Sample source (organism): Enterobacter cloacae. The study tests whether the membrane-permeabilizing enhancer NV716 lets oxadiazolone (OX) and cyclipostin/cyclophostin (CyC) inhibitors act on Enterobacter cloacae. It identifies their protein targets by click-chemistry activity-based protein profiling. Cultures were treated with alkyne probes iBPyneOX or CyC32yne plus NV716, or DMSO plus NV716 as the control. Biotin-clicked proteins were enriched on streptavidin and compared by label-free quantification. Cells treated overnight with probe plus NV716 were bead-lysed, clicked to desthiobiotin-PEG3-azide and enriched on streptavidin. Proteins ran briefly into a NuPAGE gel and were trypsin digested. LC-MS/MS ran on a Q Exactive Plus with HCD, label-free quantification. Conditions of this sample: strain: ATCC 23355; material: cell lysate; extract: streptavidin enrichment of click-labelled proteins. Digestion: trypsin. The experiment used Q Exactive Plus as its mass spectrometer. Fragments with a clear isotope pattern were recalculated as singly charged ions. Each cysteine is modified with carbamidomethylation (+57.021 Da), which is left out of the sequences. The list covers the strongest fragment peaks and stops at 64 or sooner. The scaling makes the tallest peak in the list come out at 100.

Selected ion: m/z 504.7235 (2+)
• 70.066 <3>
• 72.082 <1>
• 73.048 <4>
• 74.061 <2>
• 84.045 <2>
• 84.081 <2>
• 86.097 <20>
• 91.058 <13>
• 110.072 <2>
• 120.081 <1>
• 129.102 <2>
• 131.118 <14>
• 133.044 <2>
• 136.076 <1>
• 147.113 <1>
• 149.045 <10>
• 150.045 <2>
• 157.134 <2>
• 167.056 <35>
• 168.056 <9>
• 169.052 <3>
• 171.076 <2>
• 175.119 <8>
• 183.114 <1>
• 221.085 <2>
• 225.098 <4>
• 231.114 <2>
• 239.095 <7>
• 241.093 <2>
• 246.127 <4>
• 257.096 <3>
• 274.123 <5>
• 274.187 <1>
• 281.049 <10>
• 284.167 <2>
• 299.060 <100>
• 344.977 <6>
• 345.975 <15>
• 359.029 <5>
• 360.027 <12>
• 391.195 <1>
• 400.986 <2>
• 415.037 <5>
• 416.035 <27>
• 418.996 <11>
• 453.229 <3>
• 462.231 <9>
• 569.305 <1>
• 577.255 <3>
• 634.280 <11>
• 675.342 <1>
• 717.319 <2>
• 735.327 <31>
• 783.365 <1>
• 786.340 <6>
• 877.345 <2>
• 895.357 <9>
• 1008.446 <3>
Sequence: LCTGDATDR
Confidence in the match: very strong, 99%
Modifications: only the fixed ones | Elemental formula: C38H65N13O17S | Monoisotopic mass: 1007.4342 Da | Precursor mass error: -1.7 ppm | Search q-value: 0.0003 | Precursor neutral mass: 1007.432 Da
Labelled peaks: 175.12 y1; 391.20 y3; 462.23 y4; 577.26 y5; 634.28 y6; 735.33 y7; 895.36 y8; 274.12 b2; 717.32 y7-18; 877.35 y8-18; 246.13 a2; 1008.45 p; 74.06 T immonium; 86.10 L/I immonium; 133.04 C(cam) immonium